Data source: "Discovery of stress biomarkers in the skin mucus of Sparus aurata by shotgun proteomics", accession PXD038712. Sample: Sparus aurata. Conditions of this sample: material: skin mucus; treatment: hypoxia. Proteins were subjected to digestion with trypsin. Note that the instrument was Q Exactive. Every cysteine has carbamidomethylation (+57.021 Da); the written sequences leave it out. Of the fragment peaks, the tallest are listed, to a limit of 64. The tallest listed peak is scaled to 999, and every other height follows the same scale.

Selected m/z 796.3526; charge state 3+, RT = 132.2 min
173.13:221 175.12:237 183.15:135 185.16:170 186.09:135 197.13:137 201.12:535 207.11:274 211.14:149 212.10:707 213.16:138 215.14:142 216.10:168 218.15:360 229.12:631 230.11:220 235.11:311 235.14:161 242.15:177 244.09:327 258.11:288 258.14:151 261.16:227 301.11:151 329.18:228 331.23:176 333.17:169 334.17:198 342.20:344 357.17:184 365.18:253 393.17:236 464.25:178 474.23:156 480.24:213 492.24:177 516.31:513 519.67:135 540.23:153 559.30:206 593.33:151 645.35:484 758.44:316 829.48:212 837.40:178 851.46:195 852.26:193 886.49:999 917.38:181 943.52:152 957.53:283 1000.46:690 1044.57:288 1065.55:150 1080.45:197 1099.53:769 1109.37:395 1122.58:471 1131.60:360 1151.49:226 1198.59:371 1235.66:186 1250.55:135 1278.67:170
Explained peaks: y2-NH3 at 201.12 | a2 at 216.10 | y2 at 218.15 | GAL internal at 242.15 | b2 at 244.09 | b3 at 301.11 | y3 at 331.23 | y5 at 516.31 | y6 at 645.35 | y7 at 758.44 | y8 at 829.48 | b8 at 852.26 | y9 at 886.49 | y10 at 957.53 | y19++ at 1000.46 | y11 at 1044.57 | b10 at 1109.37 | y12 at 1131.60 | y13 at 1278.67
Candidate sequences: {"DQGSCGSCWAFSSAGALEGQLAK": "99%"}
Chemical formula: C99H151N29O36S2
Matched intensity: 39%
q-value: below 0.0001
Protein's organism: Sparus aurata
Residues the ladder does not order: D1-Q2, C5-C8, W9-A10, G19-Q20, A22-K23
Apparently also in the isolation window: GTAYVVYEDIFDAK (2+), giving b3 at 230.11 | y3 at 333.17 | b4 at 393.17 | y4 at 480.24 | b5 at 492.24 | y5 at 593.33 | y7 at 837.40 | y9 at 1099.53 | y10 at 1198.59